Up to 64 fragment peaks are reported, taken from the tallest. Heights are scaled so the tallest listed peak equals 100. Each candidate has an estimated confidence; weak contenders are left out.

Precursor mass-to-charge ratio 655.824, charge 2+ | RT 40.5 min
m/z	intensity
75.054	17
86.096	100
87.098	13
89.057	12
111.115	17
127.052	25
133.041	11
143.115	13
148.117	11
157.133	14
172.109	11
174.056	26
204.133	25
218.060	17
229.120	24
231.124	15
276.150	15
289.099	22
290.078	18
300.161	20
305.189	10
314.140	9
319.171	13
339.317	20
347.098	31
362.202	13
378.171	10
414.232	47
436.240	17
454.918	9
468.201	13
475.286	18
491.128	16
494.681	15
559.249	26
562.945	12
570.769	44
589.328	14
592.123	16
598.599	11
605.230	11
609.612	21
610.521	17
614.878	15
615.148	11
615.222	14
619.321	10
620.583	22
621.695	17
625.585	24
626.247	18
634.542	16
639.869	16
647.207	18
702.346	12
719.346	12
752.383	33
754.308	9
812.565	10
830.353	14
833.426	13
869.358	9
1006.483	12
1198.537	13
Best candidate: IGC[Carbamidomethyl]EVYNLGTGK (0.99)
Modified residues: carbamidomethylation on C3
Matched intensity: 28%
Cleavages seen: 6 of 11
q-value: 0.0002
Precursor neutral mass: 1309.633 Da
Residues whose order the peaks leave open: I1-G2, C3-V5, G9-T10, G11-K12
Assignments: y2 204.133, y4 362.202, y5 475.286, y6 589.328, y7 752.383, y10^2+ 570.769, b5 559.249, internal GC[Carbamidomethyl]E 347.098, imm(L/I) 86.096, imm(C(cam)) 133.041, imm(L/I) M+1 87.098

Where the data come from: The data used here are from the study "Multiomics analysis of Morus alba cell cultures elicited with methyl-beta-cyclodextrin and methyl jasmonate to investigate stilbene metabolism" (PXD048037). The sample was taken from Morus alba. Sample conditions: material: suspension culture cells; extract: total protein, phenol extraction, tryptic digest; time: 24 h. The digesting enzyme was trypsin. These are CID spectra acquired on 6550 iFunnel Q-TOF LC/MS.